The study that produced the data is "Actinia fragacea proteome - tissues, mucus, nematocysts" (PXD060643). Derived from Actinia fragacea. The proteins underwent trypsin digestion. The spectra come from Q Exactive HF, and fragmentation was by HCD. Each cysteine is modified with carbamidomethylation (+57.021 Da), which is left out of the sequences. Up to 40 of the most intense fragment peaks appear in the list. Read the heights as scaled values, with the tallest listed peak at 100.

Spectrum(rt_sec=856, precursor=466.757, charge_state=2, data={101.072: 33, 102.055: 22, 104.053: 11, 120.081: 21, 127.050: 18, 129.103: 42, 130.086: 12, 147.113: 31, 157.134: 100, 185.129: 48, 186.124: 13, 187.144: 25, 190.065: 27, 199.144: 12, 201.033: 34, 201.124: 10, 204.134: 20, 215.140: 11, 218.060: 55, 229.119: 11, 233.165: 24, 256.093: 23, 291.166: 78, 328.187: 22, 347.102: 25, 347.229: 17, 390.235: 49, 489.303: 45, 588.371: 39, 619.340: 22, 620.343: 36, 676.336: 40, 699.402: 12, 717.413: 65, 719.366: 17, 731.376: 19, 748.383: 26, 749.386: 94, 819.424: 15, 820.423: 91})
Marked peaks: 102.055 = immonium E, 129.103 = y1-H2O, 130.086 = y1-NH3, 147.113 = y1, 157.134 = a2, 185.129 = b2, 201.124 = y4-NH3++, 347.229 = y3, 619.340 = y6, 748.383 = y7, 819.424 = y8
Peptide candidates:
  LAESNASLK (99%)
Formula: C39H69N11O15 | Calculated mass: 931.4975 Da | Matched intensity: 26% | Bonds covered: 5 of 8 | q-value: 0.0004 | Protein: Rootletin-like isoform X1 (LOC116290534, A0A6P8HCS5) | Residues: 941-949 | Order taken from the database: S4-A6, S7-L8